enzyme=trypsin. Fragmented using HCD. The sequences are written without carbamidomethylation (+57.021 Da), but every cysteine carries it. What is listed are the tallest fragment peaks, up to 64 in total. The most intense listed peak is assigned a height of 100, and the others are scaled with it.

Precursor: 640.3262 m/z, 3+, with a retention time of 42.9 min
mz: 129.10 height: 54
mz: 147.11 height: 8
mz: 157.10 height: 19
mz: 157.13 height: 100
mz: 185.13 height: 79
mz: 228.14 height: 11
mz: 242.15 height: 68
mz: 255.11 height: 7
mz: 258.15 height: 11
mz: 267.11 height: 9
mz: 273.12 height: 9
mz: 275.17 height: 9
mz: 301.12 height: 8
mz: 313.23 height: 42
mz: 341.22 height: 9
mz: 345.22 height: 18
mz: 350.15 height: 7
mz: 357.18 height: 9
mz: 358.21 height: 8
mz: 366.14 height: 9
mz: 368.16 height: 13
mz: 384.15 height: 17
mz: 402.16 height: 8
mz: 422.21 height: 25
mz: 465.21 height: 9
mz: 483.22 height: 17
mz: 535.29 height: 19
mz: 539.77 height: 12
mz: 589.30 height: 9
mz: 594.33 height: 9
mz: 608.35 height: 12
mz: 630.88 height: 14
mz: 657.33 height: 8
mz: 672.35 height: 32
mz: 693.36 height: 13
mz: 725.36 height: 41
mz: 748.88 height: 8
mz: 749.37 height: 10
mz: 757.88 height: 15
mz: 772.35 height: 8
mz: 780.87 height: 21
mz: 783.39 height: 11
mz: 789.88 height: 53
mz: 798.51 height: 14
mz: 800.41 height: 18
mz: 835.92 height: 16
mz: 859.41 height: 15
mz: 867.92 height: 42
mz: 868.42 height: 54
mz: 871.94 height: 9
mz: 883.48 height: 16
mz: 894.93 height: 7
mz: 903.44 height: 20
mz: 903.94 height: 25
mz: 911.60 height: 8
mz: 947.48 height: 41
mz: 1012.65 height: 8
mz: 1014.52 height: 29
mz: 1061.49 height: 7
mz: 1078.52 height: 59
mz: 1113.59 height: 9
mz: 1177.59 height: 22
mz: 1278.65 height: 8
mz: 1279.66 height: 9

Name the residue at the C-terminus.
That is lysine (K).

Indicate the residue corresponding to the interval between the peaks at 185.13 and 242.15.
For a gap of 57.02, the match is glycine (G), with residue mass 57.02.

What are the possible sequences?
LAGVEGNTVMFQHLM[Oxidation]QK
Estimated probability: 99%

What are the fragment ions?
147.11 y1 | 275.17 y2 | 422.21 y3 | 535.29 y4 | 672.35 y5 | 800.41 y6 | 947.48 y7 | 1078.52 y8 | 539.77 y8++ | 1177.59 y9 | 589.30 y9++ | 1278.65 y10 | 725.36 y12++ | 789.88 y13++ | 867.92 y15++ | 903.44 y16++ | 185.13 b2 | 242.15 b3 | 341.22 b4 | 129.10 y1-H2O | 258.15 y2-NH3 | 358.21 y3-CH4SO | 608.35 y5-CH4SO | 783.39 y6-NH3 | 883.48 y7-CH4SO | 1014.52 y8-CH4SO | 1061.49 y8-NH3 | 1113.59 y9-CH4SO | 693.36 y12-CH4SO++ | 757.88 y13-CH4SO++ | 780.87 y13-H2O++ | 835.92 y15-CH4SO++ | 859.41 y15-NH3++ | 894.93 y16-NH3++ | 157.13 a2 | 313.23 a4 | 157.10 internal GV | 228.14 internal AGV | 255.11 internal GNT-H2O | 273.12 internal GNT | 301.12 internal EGN | 357.18 internal AGVE | 402.16 internal EGNT | 868.42 y15++ iso1 | 903.94 y16++ iso1 | 1279.66 y10 iso1